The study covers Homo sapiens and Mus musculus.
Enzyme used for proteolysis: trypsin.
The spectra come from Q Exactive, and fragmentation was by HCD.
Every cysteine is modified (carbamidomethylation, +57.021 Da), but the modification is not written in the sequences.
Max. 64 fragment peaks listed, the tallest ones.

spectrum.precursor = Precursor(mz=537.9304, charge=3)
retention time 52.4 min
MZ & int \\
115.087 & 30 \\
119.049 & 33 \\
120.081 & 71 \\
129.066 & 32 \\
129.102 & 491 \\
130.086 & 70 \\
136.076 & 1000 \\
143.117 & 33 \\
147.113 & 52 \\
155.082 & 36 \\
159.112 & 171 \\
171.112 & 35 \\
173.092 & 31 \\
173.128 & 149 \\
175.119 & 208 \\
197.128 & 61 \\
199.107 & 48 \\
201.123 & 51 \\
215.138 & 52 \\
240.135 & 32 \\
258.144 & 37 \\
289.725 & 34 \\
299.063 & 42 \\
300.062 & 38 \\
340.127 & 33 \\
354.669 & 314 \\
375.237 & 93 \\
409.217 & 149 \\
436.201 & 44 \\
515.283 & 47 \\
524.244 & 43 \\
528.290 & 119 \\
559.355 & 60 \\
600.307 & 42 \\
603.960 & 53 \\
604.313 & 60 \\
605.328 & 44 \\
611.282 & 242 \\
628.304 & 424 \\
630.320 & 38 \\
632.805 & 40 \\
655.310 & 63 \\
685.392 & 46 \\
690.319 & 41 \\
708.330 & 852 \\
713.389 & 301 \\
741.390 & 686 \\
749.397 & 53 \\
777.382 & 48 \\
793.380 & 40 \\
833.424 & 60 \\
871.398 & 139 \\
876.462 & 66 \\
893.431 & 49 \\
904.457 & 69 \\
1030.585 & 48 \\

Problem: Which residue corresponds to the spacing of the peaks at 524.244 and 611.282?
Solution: The distance between the peaks is 87.038, which fits the residue mass of serine (S), 87.032.

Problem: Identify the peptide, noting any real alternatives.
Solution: ERPSSAIYPSDSFR, probability 99%

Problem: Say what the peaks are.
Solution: immonium Y 136.076, y6 708.330, b7 741.390, b6 628.304, y6++ 354.669, a7 713.389, y5 611.282, y1 175.119, y3 409.217, y7 871.398, immonium F 120.081, b8 904.457, a8 876.462, y12-NH3++ 655.310, y7++ 436.201, y4 524.244, a6 600.307, y6-H2O 690.319